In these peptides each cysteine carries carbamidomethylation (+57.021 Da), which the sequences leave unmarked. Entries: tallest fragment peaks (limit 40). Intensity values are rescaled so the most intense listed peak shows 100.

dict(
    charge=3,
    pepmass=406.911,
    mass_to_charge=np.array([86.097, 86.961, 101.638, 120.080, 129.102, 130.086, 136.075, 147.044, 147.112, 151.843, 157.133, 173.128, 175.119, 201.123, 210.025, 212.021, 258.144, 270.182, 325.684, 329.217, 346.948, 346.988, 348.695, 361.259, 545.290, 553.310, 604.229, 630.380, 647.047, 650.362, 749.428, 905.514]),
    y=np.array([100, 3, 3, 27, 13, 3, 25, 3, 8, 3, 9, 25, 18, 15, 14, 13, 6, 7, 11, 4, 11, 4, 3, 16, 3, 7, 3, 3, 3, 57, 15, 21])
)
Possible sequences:
1. ISLGVVPSYKR [99%]
PTMs: none
Chemical formula: C56H95N15O15
Calculated monoisotopic mass: 1217.7132 Da
Bonds covered: 6 of 10
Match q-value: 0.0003
Stretches of unproven order: I1-S2, G4-V5, S8-K10
Fragment matches: 86.097 -> imm(L/I), 136.075 -> imm(Y), 173.128 -> a2+, 175.119 -> y1+, 201.123 -> b2+, 258.144 -> int(SLG), 270.182 -> int(LGV), 325.684 -> y5++, 553.310 -> y4+, 650.362 -> y5+, 749.428 -> y6+, 905.514 -> y8+

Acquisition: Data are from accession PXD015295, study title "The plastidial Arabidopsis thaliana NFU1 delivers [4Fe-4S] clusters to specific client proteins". Taxonomy: Arabidopsis thaliana. The study examines which chloroplast iron-sulfur proteins receive [4Fe-4S] clusters from the Arabidopsis transfer protein NFU1. Experimental condition: material: seedlings; time: 14 days; extract: anti-GFP co-immunoprecipitate. The protease used was trypsin. Instrument | Q Exactive. Fragments with a clear isotope pattern were recalculated as singly charged ions.